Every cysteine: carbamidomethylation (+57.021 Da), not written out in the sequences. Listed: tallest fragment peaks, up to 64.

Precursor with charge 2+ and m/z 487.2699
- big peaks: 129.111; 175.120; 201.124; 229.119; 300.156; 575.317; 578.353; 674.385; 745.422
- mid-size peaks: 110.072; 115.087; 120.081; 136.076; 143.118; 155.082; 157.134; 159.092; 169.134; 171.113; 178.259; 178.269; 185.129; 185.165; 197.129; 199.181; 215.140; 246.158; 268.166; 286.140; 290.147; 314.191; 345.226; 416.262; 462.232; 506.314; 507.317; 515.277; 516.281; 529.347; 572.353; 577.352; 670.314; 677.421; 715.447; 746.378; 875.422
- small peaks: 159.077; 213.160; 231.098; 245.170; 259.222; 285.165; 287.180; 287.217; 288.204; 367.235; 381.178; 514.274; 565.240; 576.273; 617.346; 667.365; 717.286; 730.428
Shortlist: {"DIAVLSAER": "99%"}
Mods: none | Formula: C41H72N12O15 | Monoisotopic mass: 972.5240 Da | Precursor mass error: +1.3 ppm | Matched intensity: 35% | Bonds covered: 5 of 8 | Protein: Probable transcriptional regulator protein, LacI family (RHE_CH02362, Q2K7P4) | Protein positions: 213-221 | Protein's organism: Rhizobium etli | Observed mass: 972.525 Da
Matched peaks:
ion	m/z
y1	175.120
a2	201.124
b2	229.119
b3	300.156
y4	462.232
y5	575.317
y6	674.385
y7	745.422

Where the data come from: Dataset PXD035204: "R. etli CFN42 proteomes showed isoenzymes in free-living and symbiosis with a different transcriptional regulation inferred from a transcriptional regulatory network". The sample material stems from Rhizobium etli CFN 42. Cells lysed in urea/CHAPS, reduced, alkylated with IAA, ethanol-precipitated, lysines chemically acetylated, trypsin-digested, SDC removed; nano-LC-MS/MS on Orbitrap, MaxQuant label-free identification. Recorded for this sample: strain: CFN42; material: free-living cells; setting: free-living culture; time: 6 h growth; medium: minimal medium with ammonium chloride and succinate. Cleaved with trypsin. Acquired on LTQ with HCD.